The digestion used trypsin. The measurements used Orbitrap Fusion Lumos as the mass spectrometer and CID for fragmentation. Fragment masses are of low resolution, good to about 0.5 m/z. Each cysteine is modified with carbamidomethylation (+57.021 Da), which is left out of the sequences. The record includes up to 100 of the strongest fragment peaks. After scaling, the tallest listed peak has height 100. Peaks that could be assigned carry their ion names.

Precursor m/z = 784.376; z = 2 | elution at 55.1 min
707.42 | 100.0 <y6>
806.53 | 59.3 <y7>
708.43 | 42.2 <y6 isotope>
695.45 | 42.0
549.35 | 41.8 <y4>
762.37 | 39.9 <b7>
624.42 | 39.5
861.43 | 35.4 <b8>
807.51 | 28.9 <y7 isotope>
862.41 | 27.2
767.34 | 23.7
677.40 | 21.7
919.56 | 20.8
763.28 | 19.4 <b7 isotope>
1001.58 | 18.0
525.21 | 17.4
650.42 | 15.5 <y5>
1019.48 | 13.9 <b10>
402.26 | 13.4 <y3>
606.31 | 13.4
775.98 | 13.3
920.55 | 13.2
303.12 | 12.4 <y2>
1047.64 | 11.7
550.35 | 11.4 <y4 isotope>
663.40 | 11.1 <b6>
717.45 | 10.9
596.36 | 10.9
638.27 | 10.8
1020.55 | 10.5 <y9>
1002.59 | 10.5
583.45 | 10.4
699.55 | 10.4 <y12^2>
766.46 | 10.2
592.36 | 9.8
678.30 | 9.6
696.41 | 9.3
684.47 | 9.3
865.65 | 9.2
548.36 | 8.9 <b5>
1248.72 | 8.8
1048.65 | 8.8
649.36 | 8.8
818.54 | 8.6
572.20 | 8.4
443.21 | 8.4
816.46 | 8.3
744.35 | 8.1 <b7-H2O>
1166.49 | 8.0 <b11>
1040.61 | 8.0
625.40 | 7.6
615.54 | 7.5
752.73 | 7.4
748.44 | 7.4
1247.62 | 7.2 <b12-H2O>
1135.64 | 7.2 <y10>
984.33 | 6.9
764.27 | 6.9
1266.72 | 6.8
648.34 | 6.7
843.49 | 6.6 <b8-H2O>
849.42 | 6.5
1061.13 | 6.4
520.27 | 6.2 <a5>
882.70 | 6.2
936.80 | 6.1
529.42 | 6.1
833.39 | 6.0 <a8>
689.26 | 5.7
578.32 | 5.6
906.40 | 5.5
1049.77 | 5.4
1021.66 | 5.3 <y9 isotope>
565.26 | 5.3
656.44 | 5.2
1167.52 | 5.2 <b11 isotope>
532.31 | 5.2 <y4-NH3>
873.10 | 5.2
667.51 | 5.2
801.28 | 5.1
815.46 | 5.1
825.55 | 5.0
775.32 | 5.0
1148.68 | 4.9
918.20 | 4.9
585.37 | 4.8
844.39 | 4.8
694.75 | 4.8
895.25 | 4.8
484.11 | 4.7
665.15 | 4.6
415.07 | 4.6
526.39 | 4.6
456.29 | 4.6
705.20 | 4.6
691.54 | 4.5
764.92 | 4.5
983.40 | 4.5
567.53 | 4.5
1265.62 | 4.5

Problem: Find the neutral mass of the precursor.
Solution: 1566.737 Da, the result of (m/z minus 1.00728) times 2.

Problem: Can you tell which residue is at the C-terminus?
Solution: Arginine, i.e. R.

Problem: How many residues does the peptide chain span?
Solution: 14 amino acid residues.

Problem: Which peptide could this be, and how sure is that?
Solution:
#1 GIDM[+15.9949]DDVVGTFVQR - secure, 99%

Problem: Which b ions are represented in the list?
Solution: b5, b6, b7, b8, b10 and b11.